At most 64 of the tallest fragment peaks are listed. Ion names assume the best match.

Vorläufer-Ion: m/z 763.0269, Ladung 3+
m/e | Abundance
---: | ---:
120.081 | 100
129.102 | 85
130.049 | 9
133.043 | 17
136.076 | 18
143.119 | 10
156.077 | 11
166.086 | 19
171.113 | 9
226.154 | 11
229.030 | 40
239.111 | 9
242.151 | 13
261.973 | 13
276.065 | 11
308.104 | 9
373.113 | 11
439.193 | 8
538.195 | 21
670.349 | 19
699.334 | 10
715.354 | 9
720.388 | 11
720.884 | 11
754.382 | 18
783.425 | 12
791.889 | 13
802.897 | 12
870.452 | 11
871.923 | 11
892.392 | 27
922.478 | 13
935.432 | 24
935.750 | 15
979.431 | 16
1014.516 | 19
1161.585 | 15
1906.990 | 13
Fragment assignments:
166.086: y1 +F
538.195: y4 +PDC[Carbamidomethyl]
892.392: y7 +PKE
979.431: y8 +S
670.349: b6
783.425: b7 +I
870.452: b8 +S
1014.516: b10 +SG
1161.585: b11 +F
308.104: y2-H2O
120.081: b2-H2O++
439.193: internal SGFF
133.043: immonium C(cam)
Likeliest peptide: KQAVDQISSGFFSPKEPDC[Carbamidomethyl]F
Probability correct: 0.90
Formula: C102H151N25O33S
Calculated mass: 2286.0627 Da
Error: -1.7 ppm
Cleavages seen: 9 of 19
Taxon: Homo sapiens
Measured neutral mass: 2286.059 Da
Order not fixed by the main ion series: K1-Q6, S9-G10, P14-E16, P17-C19

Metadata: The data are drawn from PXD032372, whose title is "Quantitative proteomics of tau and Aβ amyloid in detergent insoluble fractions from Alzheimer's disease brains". Organism(s): Homo sapiens. Conditions of this sample: material: frontal cortex; clinical group: Alzheimer's disease. Proteolytic enzyme: Lys-N. Peptides were fragmented with HCD and the spectra were recorded on Orbitrap Eclipse.